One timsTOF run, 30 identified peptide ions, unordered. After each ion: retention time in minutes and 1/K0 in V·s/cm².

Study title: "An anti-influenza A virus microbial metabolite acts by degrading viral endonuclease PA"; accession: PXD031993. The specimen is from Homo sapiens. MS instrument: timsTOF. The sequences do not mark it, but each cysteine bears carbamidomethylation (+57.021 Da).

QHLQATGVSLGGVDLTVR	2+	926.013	50.8	1.128
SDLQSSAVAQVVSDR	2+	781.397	40.0	1.051
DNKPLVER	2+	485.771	8.8	0.830
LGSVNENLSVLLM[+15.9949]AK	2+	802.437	51.2	1.059
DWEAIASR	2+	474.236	34.7	0.822
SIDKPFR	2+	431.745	12.5	0.814
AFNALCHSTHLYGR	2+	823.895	26.6	1.119
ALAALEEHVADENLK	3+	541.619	38.8	0.820
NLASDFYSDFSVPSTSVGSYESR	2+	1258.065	74.8	1.324
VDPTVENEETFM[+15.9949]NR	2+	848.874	27.3	1.047
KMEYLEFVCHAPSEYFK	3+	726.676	59.6	0.895
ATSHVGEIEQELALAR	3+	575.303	47.0	0.826
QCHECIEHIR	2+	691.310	7.7	0.980
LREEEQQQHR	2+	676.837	4.9	0.955
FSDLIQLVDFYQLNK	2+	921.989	86.8	1.135
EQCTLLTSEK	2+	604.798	21.2	0.946
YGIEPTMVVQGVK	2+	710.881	52.2	1.024
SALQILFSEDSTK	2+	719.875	64.6	1.006
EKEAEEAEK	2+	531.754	1.6	0.863
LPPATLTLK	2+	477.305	41.6	0.822
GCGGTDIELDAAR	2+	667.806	27.5	0.962
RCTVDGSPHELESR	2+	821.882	8.8	1.037
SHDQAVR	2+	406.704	0.6	0.769
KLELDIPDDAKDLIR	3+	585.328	59.5	0.875
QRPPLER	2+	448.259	7.5	0.805
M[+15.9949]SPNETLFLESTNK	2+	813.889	43.1	1.052
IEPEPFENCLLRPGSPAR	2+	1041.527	51.6	1.207
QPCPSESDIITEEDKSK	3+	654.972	23.5	0.889
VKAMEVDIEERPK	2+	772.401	48.2	1.102
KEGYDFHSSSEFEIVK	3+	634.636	37.9	0.877